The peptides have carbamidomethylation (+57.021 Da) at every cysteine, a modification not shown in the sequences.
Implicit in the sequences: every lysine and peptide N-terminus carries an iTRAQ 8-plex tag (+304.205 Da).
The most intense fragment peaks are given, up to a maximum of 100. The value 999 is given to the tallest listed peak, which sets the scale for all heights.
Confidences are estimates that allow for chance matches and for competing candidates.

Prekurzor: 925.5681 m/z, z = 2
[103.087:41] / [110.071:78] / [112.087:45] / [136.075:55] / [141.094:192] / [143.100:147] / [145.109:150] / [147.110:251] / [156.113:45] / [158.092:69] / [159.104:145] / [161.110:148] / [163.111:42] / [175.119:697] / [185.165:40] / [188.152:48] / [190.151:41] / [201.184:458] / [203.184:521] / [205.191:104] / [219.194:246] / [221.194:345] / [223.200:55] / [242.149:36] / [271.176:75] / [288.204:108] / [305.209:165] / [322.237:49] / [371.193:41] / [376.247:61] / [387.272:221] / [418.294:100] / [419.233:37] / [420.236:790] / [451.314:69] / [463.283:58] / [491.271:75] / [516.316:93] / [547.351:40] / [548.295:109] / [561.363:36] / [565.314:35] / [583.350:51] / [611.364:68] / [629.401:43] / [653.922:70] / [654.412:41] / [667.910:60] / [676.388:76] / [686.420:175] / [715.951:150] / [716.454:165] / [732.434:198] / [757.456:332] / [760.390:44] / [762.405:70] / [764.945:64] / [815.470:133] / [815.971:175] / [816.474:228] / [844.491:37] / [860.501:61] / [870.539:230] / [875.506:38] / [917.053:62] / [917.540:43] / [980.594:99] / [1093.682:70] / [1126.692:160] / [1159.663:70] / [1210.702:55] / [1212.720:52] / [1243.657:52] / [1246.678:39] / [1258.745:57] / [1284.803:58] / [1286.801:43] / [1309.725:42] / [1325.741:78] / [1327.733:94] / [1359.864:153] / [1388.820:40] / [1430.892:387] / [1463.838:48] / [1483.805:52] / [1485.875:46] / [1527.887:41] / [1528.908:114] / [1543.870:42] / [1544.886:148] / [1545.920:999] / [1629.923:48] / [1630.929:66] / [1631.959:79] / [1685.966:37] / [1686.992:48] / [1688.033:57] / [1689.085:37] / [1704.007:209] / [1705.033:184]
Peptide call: DAGKIAGLEVLR
Posterior probability: 99%
Modified residues: only the fixed ones
Chemical formula: C68[13C]14H144N22[15N]2O23
Theoretical neutral mass: 1849.1247 Da
Share of listed intensity explained: 45%
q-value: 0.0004
Organism: Phaeodactylum tricornutum
Measured neutral mass: 1849.122 Da
Peak assignments:
imm R-NH3	112.087
y1-NH3	158.092
y1	175.119
int IAG	242.149
y2-NH3	271.176
y2	288.204
int AGLE	371.193
y3	387.272
b1	420.236
a2	463.283
b2	491.271
y4	516.316
b3	548.295
int AGK	561.363
b7²⁺	611.364
y5	629.401
b8²⁺	667.910
y6	686.420
y11²⁺	715.951
y11²⁺ iso1	716.454
b9²⁺	732.434
y7	757.456
y8	870.539
precursor-NH3²⁺	917.053
b4	980.594
b5	1093.682
y10	1359.864
y11	1430.892
b10-NH3	1545.920

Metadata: The biological source of the sample is Phaeodactylum tricornutum. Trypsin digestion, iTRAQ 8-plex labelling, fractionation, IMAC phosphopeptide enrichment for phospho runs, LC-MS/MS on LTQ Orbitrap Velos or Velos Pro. Digestion of the proteins employed trypsin. Measured on LTQ Orbitrap Velos.